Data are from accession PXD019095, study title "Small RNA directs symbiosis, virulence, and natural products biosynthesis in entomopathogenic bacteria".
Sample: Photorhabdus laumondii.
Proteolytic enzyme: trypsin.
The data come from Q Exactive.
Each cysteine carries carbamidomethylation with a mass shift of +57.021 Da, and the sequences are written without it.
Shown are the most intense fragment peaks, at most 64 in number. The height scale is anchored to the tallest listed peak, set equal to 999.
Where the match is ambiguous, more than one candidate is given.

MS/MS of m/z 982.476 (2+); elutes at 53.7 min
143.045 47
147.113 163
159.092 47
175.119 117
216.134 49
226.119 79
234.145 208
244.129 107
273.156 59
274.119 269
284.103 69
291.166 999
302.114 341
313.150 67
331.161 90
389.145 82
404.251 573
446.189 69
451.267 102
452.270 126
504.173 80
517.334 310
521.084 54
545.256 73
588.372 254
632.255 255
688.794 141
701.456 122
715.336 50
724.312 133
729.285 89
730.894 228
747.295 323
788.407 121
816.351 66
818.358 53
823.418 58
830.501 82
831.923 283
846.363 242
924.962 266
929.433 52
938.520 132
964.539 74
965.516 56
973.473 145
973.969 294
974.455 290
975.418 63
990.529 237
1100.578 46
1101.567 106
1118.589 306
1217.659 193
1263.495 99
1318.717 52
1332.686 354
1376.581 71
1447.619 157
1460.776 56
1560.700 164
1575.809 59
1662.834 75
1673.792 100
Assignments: 147.11 is y1+, 159.09 is W immonium, 216.13 is y2-H2O+, 234.15 is y2+, 244.13 is DK internal, 273.16 is y3-H2O+, 274.12 is a2+, 284.10 is b2-H2O+, 291.17 is y3+, 302.11 is b2+, 313.15 is SDK-H2O internal, 331.16 is SDK internal, 389.15 is b3+, 404.25 is y4+, 446.19 is SDKD internal, 504.17 is b4+, 517.33 is y5+, 588.37 is y6+, 688.79 is b11++, 701.46 is y7+, 724.31 is b12++, 729.29 is b6-H2O+, 730.89 is y13++, 747.30 is b6+, 788.41 is y14++, 818.36 is a7+, 830.50 is y8+, 831.92 is y15++, 846.36 is b7+, 924.96 is y16++, 973.47 is precursor-H2O++, 973.97 is precursor-NH3++, 974.46 is precursor-NH3++ isotope, 990.53 is y9+, 1100.58 is y10-H2O+, 1101.57 is y10-NH3+, 1118.59 is y10+, 1217.66 is y11+, 1263.50 is b10+, 1332.69 is y12+, 1376.58 is b11+, 1447.62 is b12+, 1460.78 is y13+, 1560.70 is b13+, 1575.81 is y14+, 1662.83 is y15+, 1673.79 is b14+
Match: DWSDKDVQCELALIGSK (very strong, 99%)
Chemical formula: C84H134N22O30S; Theoretical neutral mass: 1962.9357 Da; Intensity explained: 86%; Bond coverage: 16 of 16; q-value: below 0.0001